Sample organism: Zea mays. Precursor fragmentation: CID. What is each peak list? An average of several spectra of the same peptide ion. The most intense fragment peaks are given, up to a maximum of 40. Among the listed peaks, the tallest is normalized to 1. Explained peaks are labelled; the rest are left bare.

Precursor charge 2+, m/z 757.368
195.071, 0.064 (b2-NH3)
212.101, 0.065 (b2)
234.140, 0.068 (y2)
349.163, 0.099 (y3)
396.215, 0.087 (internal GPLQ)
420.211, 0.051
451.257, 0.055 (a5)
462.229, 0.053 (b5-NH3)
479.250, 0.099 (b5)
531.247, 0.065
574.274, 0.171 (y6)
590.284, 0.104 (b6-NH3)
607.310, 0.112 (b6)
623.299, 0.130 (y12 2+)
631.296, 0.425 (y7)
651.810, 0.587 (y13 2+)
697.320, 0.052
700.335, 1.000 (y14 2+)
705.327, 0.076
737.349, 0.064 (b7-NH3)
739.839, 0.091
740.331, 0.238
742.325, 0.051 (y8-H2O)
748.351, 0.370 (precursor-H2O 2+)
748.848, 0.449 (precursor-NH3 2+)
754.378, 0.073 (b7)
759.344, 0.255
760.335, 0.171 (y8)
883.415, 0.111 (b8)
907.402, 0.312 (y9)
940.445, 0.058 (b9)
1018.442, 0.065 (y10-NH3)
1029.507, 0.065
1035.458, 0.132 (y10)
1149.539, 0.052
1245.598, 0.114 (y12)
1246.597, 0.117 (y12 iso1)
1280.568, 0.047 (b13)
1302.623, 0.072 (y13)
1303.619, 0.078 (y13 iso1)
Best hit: NPGPLQFEGPGADSK (prob. 99%)
Modifications: none
Molecular formula: C66H100N18O23
Monoisotopic mass: 1512.7209 Da
Explained intensity: 85%
Backbone bonds with an ion: 10 of 14